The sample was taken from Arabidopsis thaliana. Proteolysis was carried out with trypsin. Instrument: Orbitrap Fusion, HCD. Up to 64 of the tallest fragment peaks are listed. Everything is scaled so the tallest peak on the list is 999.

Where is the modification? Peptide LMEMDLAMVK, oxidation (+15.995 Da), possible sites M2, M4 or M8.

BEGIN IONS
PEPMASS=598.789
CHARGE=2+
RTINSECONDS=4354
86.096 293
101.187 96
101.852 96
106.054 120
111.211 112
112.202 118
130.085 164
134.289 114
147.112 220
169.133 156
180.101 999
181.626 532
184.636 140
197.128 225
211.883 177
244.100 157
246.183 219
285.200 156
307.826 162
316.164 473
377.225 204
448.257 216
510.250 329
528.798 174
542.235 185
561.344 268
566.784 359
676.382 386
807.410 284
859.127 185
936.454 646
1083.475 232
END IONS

The modification resides on M2; written in full, LM[Oxidation]EMDLAMVK. The ion evidence from y7 at 807.410 and y8 at 936.454 matches a modified M2 and not a modification on M4. Looking at y6 at 676.382, y7 at 807.410 and y8 at 936.454, the match is with M2, not with M8.

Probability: 99%
Interpreted peaks: 86.10 imm L/I, 130.09 y1-NH3, 147.11 y1, 197.13 b2-CH4SO, 246.18 y2, 377.23 y3, 448.26 y4, 561.34 y5, 676.38 y6, 807.41 y7, 936.45 y8, 1083.48 y9